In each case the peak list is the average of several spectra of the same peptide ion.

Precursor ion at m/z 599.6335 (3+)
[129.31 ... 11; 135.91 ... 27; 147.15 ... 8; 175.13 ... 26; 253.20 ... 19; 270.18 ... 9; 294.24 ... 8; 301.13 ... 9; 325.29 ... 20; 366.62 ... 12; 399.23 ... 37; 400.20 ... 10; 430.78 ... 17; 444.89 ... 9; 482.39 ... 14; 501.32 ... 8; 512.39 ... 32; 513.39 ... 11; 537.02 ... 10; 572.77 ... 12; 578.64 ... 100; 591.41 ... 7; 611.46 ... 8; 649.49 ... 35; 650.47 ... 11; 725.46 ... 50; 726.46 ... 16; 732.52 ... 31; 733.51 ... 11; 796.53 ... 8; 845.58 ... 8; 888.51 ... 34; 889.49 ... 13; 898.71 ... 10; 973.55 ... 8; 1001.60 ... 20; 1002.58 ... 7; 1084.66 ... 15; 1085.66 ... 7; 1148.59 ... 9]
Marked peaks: 175.13: y1, 399.23: y3, 512.39: y4, 649.49: y5, 325.29: y5^2, 796.53: y6, 537.02: y8^2, 270.18: b2, 135.91: b2^2, 482.39: b4, 725.46: b6, 888.51: b7, 444.89: b7^2, 1001.60: b8, 501.32: b8^2, 1148.59: b9, 294.24: y2-H2O, 253.20: b2-NH3, 973.55: a8, 400.20: y3 iso1, 513.39: y4 iso1, 650.47: y5 iso1, 726.46: b6 iso1, 889.49: b7 iso1, 1002.58: b8 iso1
Best candidate: LRPDQDYLM(ox)HISHR (99%)
PTMs: oxidation on M9
Molecular formula: C77H121N25O23S
Cleavages seen: 9 of 13
From protein: Sucrose-phosphate synthase (SPS, P31927)
Protein's organism: Zea mays

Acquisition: In terms of species, the sample is from Zea mays. Fragmentation | HCD. Fragment tolerance: 0.5 m/z.